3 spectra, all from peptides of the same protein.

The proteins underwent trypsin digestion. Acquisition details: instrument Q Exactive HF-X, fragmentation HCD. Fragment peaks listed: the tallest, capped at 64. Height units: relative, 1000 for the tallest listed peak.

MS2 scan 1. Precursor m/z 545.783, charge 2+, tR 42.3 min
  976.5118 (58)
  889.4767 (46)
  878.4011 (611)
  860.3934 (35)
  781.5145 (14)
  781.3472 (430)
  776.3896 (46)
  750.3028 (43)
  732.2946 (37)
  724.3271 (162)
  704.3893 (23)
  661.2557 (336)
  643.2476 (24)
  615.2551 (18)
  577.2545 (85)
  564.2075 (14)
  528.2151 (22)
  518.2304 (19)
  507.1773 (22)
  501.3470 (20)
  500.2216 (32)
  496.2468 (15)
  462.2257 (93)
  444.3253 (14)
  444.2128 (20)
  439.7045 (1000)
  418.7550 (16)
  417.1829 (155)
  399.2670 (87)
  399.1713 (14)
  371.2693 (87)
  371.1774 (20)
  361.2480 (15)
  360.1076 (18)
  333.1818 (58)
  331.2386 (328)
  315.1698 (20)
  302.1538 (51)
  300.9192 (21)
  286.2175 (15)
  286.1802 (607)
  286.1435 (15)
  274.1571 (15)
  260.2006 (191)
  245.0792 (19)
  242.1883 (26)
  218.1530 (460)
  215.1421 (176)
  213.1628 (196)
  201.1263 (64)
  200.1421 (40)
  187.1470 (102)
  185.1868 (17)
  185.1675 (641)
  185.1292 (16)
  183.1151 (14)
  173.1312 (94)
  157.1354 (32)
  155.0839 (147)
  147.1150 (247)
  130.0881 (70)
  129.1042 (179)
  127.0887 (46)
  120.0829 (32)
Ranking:
1. VLPGFDEDAK: confident
Ions assigned: 439.7045 y8 2+ | 185.1675 a2 | 878.4011 y8 | 218.1530 y2 | 781.3472 y7 | 661.2557 PGFDED internal | 147.1150 y1 | 213.1628 b2 | 129.1042 y1-H2O | 724.3271 y6 | 417.1829 PGFD internal | 155.0839 PG internal | 462.2257 y4 | 577.2545 y5 | 130.0881 y1-NH3 | 201.1263 y2-NH3 | 333.1818 y3 | 302.1538 PGF internal | 127.0887 PG-CO internal | 200.1421 y2-H2O | 860.3934 y8-H2O | 120.0829 imm. F | 507.1773 FDED internal | 444.2128 y4-H2O | 315.1698 y3-H2O | 245.0792 DE internal | 360.1076 DED internal | 496.2468 y9 2+
Apparently also in the isolation window: ISLNDADTLK (2+), giving 260.2006 y2 | 361.2480 y3 | 776.3896 y7 | 889.4767 y8 | 976.5118 y9

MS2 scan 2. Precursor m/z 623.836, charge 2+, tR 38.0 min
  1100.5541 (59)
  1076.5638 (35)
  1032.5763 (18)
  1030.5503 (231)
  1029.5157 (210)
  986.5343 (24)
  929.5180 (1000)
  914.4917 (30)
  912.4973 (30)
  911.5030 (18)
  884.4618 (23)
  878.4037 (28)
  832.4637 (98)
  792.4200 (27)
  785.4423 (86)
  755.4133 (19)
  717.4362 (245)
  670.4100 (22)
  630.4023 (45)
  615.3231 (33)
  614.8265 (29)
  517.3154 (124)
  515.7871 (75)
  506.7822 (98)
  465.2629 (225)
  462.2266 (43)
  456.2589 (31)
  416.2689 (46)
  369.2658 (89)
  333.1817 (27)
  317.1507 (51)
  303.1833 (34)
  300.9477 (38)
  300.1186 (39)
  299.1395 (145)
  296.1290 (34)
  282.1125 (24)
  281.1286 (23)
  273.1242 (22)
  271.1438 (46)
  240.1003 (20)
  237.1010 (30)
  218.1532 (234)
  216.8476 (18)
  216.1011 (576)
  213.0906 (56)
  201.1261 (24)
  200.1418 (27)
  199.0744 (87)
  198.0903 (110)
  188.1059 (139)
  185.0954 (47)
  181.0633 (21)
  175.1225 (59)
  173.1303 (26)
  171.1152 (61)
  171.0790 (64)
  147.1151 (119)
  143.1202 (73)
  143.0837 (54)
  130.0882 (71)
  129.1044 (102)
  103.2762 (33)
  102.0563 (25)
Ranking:
1. RVLPGFDEDAK: fairly confident
Ions assigned: 218.1532 y2 | 1029.5157 b9 | 147.1151 y1 | 129.1044 y1-H2O | 369.2658 b3 | 785.4423 b7 | 130.0882 y1-NH3 | 1100.5541 b10 | 462.2266 y4 | 615.3231 precursor-NH3 2+ | 914.4917 b8 | 614.8265 precursor-H2O 2+ | 878.4037 y8 | 200.1418 y2-H2O | 333.1817 y3 | 102.0563 imm. E | 201.1261 y2-NH3 | 670.4100 b6
Apparently also in the isolation window: NTTPDSLTLQR (2+), giving 175.1225 y1 | 216.1011 b2 | 303.1833 y2 | 317.1507 b3 | 416.2689 y3 | 517.3154 y4 | 630.4023 y5 | 717.4362 y6 | 832.4637 y7 | 929.5180 y8

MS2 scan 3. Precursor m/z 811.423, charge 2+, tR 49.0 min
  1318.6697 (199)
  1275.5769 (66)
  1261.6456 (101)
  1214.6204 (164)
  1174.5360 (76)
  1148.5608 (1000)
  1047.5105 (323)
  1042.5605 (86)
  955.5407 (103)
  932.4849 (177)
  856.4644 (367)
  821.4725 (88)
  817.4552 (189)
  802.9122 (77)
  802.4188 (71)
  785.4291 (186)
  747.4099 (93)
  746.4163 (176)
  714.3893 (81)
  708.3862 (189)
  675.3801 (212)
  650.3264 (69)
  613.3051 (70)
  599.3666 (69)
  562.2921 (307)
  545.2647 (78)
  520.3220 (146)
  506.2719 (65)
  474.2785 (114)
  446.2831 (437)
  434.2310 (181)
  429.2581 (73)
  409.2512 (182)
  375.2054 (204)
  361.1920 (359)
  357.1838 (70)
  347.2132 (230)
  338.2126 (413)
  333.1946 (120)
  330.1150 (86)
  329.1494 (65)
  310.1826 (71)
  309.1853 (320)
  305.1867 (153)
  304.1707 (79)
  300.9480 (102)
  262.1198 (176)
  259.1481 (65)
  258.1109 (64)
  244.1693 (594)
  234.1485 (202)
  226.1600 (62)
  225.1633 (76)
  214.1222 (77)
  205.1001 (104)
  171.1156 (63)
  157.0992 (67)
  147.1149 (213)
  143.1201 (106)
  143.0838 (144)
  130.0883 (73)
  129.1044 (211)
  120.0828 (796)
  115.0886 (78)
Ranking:
1. VGFGITDDAAIQEASK: confident
Ions assigned: 1148.5608 y11 | 120.0828 imm. F | 446.2831 a5 | 361.1920 b4 | 1047.5105 y10 | 562.2921 y5 | 147.1149 y1 | 675.3801 y6 | 129.1044 a2 | 375.2054 GFGI internal | 234.1485 y2 | 1318.6697 y13 | 817.4552 y8 | 434.2310 y4 | 932.4849 y9 | 746.4163 y7 | 305.1867 y3 | 143.0838 AA internal | 333.1946 a4 | 474.2785 b5 | 143.1201 GI-CO internal | 205.1001 GF internal | 1261.6456 y12 | 304.1707 b3 | 115.0886 AA-CO internal | 545.2647 y5-NH3 | 802.9122 precursor-NH3 2+ | 130.0883 y1-NH3 | 802.4188 precursor-H2O 2+ | 157.0992 b2 | 329.1494 QEA internal | 258.1109 QE internal | 171.1156 GI internal

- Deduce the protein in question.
  DUF1846 domain-containing protein (BTBSAS_50129, A0A1D2LNM7, Brochothrix thermosphacta).

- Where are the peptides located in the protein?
  RVLPGFDEDAK (45-55), VLPGFDEDAK (46-55), VGFGITDDAAIQEASK (286-301).

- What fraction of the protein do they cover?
  27 of 502 residues; coverage 5%.